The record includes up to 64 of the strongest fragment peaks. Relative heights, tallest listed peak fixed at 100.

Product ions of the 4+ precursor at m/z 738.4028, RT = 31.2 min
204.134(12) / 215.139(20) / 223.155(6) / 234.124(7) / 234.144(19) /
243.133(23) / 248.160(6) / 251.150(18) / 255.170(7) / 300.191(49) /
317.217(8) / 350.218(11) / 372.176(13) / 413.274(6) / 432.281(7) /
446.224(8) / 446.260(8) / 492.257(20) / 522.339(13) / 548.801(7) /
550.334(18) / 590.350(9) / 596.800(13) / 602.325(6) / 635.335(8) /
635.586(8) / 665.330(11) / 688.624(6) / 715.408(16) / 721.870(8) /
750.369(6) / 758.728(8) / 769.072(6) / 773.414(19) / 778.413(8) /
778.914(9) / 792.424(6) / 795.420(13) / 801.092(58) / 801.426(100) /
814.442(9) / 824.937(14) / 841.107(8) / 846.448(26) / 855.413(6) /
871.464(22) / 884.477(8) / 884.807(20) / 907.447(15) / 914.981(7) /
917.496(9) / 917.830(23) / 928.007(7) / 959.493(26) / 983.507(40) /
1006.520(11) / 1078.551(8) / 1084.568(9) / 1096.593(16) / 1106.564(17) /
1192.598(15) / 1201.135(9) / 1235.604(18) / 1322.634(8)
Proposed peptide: SLVIHPPRPELSTAENILHMLRPDSK (99%)
Mods: none
Molecular formula: C130H216N38O38S
Intensity explained: 55%
Cleavages seen: 13 of 25
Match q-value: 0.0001
Taxon: Acetivibrio thermocellus
Precursor neutral mass: 2949.582 Da
Order taken from the database: S1-L2, P6-E15, P23-D24, S25-K26
Assigned peaks:
234.144 y2
446.224 y4
602.325 y5
715.408 y6
846.448 y7
983.507 y8
492.257 y8 2+
1096.593 y9
548.801 y9 2+
1201.135 y21 2+
801.092 y21 3+
884.477 y23 3+
917.496 y24 3+
300.191 b3
413.274 b4
550.334 b5
814.442 b15 2+
871.464 b16 2+
928.007 b17 2+
522.339 a5
350.218 internal-VIH
801.426 y21 3+ isotope
884.807 y23 3+ isotope
917.830 y24 3+ isotope

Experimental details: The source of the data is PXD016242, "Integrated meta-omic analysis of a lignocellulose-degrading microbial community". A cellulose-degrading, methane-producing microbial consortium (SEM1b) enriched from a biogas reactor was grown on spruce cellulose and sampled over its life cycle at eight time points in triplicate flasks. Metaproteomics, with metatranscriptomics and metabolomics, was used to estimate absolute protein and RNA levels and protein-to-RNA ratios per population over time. Sample conditions: organism: SEM1b microbial consortium (Ruminiclostridium thermocellum, Coprothermobacter proteolyticus, Methanothermobacter thermautotrophicus and others); material: cells from culture; medium: spruce cellulose medium; time: 18 h. For digestion, trypsin was used. Instrument = Q Exactive; fragmentation = HCD.